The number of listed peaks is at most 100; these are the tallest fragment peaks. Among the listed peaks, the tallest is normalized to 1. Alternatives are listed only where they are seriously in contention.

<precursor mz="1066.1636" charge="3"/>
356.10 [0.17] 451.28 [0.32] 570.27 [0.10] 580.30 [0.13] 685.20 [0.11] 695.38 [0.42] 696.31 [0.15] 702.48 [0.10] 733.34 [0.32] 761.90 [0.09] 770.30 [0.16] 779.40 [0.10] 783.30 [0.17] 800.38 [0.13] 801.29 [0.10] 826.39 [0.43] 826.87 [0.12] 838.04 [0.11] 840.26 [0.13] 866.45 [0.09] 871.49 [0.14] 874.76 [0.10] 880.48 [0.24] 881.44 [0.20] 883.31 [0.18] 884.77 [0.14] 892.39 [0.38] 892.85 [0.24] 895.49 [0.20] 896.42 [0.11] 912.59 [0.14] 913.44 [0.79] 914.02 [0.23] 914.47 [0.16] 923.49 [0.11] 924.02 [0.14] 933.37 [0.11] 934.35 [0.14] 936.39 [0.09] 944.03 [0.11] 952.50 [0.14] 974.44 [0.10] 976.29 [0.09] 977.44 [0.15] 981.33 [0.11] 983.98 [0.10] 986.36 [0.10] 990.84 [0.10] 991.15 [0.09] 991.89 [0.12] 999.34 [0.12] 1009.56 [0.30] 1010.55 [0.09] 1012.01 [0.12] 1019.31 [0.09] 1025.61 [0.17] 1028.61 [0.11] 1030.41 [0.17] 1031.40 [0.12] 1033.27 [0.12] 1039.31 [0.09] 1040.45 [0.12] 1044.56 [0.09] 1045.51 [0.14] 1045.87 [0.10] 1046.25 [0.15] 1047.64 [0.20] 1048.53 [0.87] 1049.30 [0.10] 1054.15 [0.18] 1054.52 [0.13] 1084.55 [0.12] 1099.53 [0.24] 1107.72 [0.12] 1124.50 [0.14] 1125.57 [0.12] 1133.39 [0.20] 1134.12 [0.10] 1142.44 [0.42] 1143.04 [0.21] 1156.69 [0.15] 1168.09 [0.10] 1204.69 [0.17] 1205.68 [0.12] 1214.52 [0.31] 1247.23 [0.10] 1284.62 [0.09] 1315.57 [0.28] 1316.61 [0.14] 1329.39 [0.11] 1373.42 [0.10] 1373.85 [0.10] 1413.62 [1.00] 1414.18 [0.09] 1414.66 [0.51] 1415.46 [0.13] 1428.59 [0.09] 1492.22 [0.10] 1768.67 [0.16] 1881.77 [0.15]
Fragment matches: 451.28 y1 | 580.30 y2 | 695.38 y3 | 826.39 y4 | 913.44 y5 | 1099.53 y6 | 1214.52 y7 | 1315.57 y8 | 1428.59 y9 | 779.40 y10^2+ | 892.39 y12^2+ | 733.34 b4 | 880.48 b5 | 1009.56 b6 | 1124.50 b7 | 1284.62 b8 | 1413.62 b9 | 1768.67 b12 | 884.77 b12^2+ | 1881.77 b13 | 991.89 b14^2+ | 1142.44 b16^2+ | 1373.85 b20^2+ | 1040.45 b15-H2O^2+ | 696.31 y3 iso1 | 1010.55 b6 iso1 | 1125.57 b7 iso1 | 1316.61 y8 iso1
Candidate: (+304.21)-DLSLFEDC(+57.02)EPEELTDWSMDEK(+304.21)
Confidence: 99%
Alternatives: none
Elemental formula: C126[13C]14H212N26[15N]4O50S2 | Error: -2.2 ppm | Explained intensity: 41% | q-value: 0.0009 | Protein's organism: Homo sapiens | Precursor neutral mass: 3195.469 Da

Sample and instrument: The analysed material came from Homo sapiens. The sample: strain: Ramos; material: cells; extract: streptavidin enrichment of probe-labelled proteins (protein-directed ABPP); method: TMT multiplex, MS3, Orbitrap; multiplexed conditions: DMSO or competitors FWG-1A, FWG-1B, FWG-2A, FWG-2B (50 µM, 3 h) followed by alkyne probes FWG-3A, FWG-3B, FWG-4A, FWG-4B (10 µM, 1 h); fraction: 05. Proteins were digested with trypsin. Acquired with CID fragmentation. Expect fragment mass errors of up to 0.5 m/z.